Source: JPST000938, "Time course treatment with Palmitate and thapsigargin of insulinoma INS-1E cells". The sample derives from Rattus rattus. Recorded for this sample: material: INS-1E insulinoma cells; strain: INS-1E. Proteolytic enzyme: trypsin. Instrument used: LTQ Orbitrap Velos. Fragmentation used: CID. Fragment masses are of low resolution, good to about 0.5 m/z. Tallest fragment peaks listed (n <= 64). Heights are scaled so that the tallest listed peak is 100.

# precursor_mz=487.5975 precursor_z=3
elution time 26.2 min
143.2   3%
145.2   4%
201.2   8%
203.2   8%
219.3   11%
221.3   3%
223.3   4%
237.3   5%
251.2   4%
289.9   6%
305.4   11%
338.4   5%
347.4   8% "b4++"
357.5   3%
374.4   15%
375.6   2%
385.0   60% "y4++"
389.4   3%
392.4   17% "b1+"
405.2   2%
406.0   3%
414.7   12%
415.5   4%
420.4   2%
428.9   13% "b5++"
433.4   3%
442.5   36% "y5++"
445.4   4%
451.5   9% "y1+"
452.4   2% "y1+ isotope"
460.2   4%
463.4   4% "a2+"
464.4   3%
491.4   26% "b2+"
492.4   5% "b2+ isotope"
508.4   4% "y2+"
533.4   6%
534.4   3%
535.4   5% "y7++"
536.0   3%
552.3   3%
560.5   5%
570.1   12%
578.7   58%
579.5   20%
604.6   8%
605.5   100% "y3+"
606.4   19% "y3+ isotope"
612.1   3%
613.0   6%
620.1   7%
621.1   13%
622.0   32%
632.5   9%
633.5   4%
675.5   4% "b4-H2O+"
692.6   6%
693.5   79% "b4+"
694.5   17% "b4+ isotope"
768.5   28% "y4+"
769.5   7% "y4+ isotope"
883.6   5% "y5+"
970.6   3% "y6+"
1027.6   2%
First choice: [iTRAQ8plex]-SVSDYD[Dehydrated]GK[iTRAQ8plex] 90%
Modifications: an iTRAQ 8-plex tag on the N-terminus, dehydration on D6 and an iTRAQ 8-plex tag on K8
Formula: C50[13C]14H101N15[15N]2O21
Precursor error: -4.2 ppm
Explained intensity: 57%
Bonds covered: 7 of 7
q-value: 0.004
Residues whose order the peaks leave open: none